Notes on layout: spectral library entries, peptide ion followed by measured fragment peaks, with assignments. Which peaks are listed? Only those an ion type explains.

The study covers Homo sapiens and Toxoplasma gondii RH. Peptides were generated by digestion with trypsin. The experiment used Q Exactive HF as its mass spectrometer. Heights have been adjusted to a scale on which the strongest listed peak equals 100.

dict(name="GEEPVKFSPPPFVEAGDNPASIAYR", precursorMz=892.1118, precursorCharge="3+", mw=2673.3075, peak_mz=[136.076,409.222,486.248,534.774,559.327,583.302,609.339,656.831,667.347,680.363,706.361,777.431,856.419,874.433,1006.489,1046.493,1063.518,1068.514,1134.557,1263.601,1312.653,1362.664], ab=[2.6,6.7,4.0,8.9,4.6,3.8,9.3,4.5,8.0,6.3,3.3,63.7,15.9,38.7,25.1,15.9,100.0,16.1,55.8,51.7,31.6,25.7], ann=["Y immonium","y3","b9^2","b10^2","internal PVKFS","b11^2","y5","b12^2","internal PPPFVE","y6","b13^2","y7","b8-H2O","b8","y9","y10-NH3","y10","b21-NH3^2","y11","y12","b12","y13"])
Conf.: 0.99

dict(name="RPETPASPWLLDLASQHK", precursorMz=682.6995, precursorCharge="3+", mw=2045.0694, peak_mz=[300.156,418.719,484.252,499.266,511.758,570.303,652.339,665.369,711.378,721.366,739.375,780.392,798.411,911.497,994.509,1022.513,1024.588,1135.593], ab=[12.7,5.2,6.7,13.0,5.9,13.7,19.2,4.5,14.5,54.5,75.8,7.6,48.1,67.2,40.1,100.0,25.3,21.5], ann=["internal DLA","b8^2","b4","y4","b9^2","y5","b6","y6-H2O","a7","b7-H2O","b7","y7-H2O","y7","y8","a9","b9","y9","b10"])
Conf.: 0.99

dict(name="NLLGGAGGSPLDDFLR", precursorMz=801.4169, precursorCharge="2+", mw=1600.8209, peak_mz=[120.081,175.120,200.140,228.135,341.219,435.273,438.235,550.299,858.430,875.465,962.493,1019.519,1076.538,1147.575,1204.599,1261.620,1374.705], ab=[1.7,2.1,5.0,4.2,4.1,5.1,1.3,9.1,2.1,30.6,8.7,14.5,52.9,18.1,25.0,100.0,31.2], ann=["F immonium","y1","a2","b2","b3","y3","b5-NH3","y4","y7-NH3","y7","y8","y9","y10","y11","y12","y13","y14"])
Conf.: 0.99